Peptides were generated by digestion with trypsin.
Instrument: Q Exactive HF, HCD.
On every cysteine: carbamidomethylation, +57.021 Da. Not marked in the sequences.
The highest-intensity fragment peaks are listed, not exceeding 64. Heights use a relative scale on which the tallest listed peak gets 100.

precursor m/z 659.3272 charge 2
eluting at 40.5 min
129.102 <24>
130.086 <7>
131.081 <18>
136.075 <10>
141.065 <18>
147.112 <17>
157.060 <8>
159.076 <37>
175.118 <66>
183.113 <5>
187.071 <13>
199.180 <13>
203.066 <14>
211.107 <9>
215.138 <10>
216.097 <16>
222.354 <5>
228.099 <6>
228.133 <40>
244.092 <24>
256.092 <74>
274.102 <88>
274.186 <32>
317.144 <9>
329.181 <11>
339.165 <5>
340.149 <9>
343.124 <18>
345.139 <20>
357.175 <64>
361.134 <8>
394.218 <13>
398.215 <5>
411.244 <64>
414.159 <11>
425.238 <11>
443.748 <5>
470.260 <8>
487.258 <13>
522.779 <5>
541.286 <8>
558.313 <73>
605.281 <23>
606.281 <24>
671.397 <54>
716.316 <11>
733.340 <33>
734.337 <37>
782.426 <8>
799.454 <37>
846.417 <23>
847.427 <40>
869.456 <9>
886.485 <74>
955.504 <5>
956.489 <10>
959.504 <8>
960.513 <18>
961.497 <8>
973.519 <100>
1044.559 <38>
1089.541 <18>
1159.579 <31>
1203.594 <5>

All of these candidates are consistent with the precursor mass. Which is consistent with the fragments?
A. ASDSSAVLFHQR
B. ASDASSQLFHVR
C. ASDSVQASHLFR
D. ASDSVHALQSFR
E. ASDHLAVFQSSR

The answer is B, ASDASSQLFHVR. How many b and y ions does each candidate match? 8 for A, 16 for B, 7 for C, 7 for D and 6 for E.

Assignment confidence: 99%
Ion assignments: y_1 175.12, y_2 274.19, y_3 411.24, y_4 558.31, y_5 671.40, y_6 799.45, y_7 886.49, y_7 2+ 443.75, y_8 973.52, y_8 2+ 487.26, y_9 1044.56, y_9 2+ 522.78, y_10 1159.58, b_2 159.08, b_3 274.10, b_4 345.14, y_3-NH3 394.22, y_4-NH3 541.29, y_6-NH3 782.43, y_7-NH3 869.46, y_8-H2O 955.50, y_8-NH3 956.49, b_2-H2O 141.07, b_3-H2O 256.09, b_5-H2O 414.16, a_2 131.08, a_4 317.14, internal-DA 187.07, internal-SD 203.07, internal-SQ 216.10, internal-SQL 329.18, internal-SDAS 361.13, internal-LFH 398.22